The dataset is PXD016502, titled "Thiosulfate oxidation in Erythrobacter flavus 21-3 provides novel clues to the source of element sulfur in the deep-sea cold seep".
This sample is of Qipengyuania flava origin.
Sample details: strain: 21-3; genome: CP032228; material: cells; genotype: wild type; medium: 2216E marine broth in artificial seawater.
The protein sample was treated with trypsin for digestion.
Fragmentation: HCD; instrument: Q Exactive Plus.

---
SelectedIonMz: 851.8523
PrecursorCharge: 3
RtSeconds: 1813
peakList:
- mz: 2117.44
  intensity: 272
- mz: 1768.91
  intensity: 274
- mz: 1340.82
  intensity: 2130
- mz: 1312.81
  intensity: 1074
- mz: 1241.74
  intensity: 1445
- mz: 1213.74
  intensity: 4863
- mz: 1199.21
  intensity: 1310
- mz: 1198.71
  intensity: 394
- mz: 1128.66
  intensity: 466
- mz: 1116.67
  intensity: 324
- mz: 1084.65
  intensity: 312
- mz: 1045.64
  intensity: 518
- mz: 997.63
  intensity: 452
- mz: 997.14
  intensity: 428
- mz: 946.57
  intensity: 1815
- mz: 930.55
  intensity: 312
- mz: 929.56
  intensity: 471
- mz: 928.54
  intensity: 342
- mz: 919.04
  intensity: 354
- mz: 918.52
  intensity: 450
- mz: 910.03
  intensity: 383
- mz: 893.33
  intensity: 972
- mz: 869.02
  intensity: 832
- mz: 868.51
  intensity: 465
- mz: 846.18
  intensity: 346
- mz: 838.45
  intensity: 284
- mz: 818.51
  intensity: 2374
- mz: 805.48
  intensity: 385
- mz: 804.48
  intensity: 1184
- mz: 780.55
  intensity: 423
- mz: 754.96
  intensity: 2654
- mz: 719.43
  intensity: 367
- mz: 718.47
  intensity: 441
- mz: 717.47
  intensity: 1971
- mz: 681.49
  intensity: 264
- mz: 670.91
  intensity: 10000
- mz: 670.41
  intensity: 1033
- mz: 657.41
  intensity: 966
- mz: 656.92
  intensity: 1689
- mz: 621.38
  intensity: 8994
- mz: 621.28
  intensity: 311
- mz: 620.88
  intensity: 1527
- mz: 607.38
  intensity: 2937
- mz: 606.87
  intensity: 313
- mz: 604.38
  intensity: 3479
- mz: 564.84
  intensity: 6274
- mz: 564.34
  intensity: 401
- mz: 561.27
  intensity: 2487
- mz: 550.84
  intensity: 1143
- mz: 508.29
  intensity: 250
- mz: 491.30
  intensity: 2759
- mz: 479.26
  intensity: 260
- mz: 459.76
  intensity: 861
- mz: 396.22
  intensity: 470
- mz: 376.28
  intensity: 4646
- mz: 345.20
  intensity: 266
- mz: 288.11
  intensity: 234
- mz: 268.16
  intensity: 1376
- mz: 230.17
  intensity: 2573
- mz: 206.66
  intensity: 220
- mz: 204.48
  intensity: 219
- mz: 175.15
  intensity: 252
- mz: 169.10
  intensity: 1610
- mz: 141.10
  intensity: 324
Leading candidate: [TMT6plex]-DTDK[TMT6plex]PLIVPAVQTLLDK[TMT6plex] (almost certain, 99%)
Protein: Carbamoyl phosphate synthase large chain (carB, A0A5P6NC59) | Location: 986-1002 | Observed mass: 2552.535 Da | Order not shown by the fragments: T2-D3
Fragment annotation:
m/z 141.10: int. PA-CO
m/z 169.10: int. PA
m/z 230.17: whole tag
m/z 268.16: int. VPA
m/z 345.20: b(1)
m/z 376.28: y(1)
m/z 396.22: int. PAVQ
m/z 459.76: b(4)++
m/z 491.30: y(2)
m/z 508.29: b(5)++
m/z 561.27: b(3)
m/z 564.84: b(6)++
m/z 604.38: y(3)
m/z 607.38: y(9)++
m/z 621.38: b(7)++
m/z 670.91: b(8)++
m/z 681.49: int. K[TMT6plex]PLI
m/z 717.47: y(4)
m/z 719.43: b(9)++
m/z 754.96: b(10)++
m/z 804.48: b(11)++
m/z 818.51: y(5)
m/z 846.18: prec-NH3+++
m/z 868.51: b(12)++
m/z 869.02: b(12)++ isotope
m/z 910.03: b(13)-H2O++
m/z 918.52: b(4)
m/z 919.04: b(13)++
m/z 929.56: y(6)-NH3
m/z 946.57: y(6)
m/z 997.14: y(14)++
m/z 1045.64: y(7)
m/z 1116.67: y(8)
m/z 1128.66: b(6)
m/z 1213.74: y(9)
m/z 1241.74: b(7)
m/z 1312.81: y(10)
m/z 1340.82: b(8)